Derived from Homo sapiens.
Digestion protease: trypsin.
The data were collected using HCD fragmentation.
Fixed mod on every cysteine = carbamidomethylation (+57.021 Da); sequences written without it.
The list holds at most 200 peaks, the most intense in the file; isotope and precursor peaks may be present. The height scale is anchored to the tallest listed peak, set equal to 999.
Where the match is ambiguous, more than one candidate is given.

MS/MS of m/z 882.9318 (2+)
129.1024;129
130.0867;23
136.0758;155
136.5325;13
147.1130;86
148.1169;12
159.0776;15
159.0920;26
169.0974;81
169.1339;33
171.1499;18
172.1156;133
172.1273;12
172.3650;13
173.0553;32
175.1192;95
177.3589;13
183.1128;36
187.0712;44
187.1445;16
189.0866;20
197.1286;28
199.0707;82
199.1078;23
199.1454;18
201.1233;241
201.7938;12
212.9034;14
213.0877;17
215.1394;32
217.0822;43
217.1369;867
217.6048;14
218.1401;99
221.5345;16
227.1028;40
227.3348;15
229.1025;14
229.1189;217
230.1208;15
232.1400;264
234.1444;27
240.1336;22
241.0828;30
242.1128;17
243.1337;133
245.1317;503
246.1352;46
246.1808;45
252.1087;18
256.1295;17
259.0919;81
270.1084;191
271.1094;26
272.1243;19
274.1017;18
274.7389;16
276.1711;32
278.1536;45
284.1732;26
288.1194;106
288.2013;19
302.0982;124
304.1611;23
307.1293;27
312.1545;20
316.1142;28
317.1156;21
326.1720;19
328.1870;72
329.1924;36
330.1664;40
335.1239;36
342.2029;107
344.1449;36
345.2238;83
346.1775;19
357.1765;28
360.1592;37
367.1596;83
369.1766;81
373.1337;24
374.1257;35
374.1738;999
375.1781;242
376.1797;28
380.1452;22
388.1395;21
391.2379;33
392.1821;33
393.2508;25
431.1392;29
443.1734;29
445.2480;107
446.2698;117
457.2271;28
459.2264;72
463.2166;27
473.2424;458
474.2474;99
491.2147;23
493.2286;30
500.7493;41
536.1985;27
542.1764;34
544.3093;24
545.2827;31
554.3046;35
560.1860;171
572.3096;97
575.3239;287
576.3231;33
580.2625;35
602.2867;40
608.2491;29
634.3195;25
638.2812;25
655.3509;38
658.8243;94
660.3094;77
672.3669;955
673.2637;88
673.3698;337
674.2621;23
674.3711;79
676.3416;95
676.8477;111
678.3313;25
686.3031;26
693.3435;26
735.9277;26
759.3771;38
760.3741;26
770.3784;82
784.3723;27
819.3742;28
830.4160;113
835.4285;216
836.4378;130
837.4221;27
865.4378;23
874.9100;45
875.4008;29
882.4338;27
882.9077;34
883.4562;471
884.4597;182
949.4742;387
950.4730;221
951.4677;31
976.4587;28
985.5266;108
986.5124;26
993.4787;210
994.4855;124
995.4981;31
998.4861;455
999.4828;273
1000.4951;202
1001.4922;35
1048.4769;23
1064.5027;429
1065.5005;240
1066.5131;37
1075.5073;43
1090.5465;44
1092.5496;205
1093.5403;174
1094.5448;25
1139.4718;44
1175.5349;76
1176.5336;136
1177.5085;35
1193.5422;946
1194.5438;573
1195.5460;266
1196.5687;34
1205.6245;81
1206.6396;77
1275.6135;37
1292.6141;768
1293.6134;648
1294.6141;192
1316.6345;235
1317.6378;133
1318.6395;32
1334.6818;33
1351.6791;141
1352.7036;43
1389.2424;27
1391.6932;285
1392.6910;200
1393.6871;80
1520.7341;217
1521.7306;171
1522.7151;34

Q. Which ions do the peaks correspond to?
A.
* 175.1192 = y1 +R
* 232.1400 = y2 +G
* 345.2238 = y3 +L
* 446.2698 = y4 +T
* 672.3669 = y6 +PE
* 835.4285 = y7 +Y
* 949.4742 = y8 +N
* 1064.5027 = y9 +D
* 1193.5422 = y10 +E
* 1292.6141 = y11 +V
* 1391.6932 = y12 +V
* 1520.7341 = y13 +E
* 245.1317 = b2 +MI
* 374.1738 = b3 +E
* 473.2424 = b4 +V
* 572.3096 = b5 +V
* 1175.5349 = y10-H2O
* 554.3046 = b5-H2O
* 217.1369 = a2
* 346.1775 = a3
* 445.2480 = a4
* 171.1499 = internal-VV-CO
* 187.1445 = internal-TL-CO
* 197.1286 = internal-TL-H2O
* 199.1078 = internal-PE-CO
* 199.1454 = internal-VV
* 201.1233 = internal-EV-CO
* 215.1394 = internal-TL
* 227.1028 = internal-PE
* 229.1189 = internal-EV
* 243.1337 = internal-IE
* 328.1870 = internal-EVV
* 342.2029 = internal-IEV
* 344.1449 = internal-VED
* 457.2271 = internal-EVVE
* 491.2147 = internal-YPET
* 136.0758 = immonium Y
* 218.1401 = a2 isotope
* 230.1208 = internal-EV isotope
* 246.1352 = b2 isotope
* 329.1924 = internal-EVV isotope
* 375.1781 = b3 isotope
* 376.1797 = b3 2nd isotope
* 474.2474 = b4 isotope
* 673.3698 = y6 isotope
* 674.3711 = y6 2nd isotope
* 836.4378 = y7 isotope
* 950.4730 = y8 isotope
* 1065.5005 = y9 isotope
* 1066.5131 = y9 2nd isotope
* 1194.5438 = y10 isotope
* 1195.5460 = y10 2nd isotope
* 1293.6134 = y11 isotope
* 1294.6141 = y11 2nd isotope
* 1392.6910 = y12 isotope
* 1393.6871 = y12 2nd isotope
* 1521.7306 = y13 isotope

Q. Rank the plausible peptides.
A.
  MIEVVEDNYPETLGR 0.99

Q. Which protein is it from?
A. SEC14-like protein 5 (SEC14L5, O43304), residues 404 to 418.

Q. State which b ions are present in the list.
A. b2, b3, b4 and b5.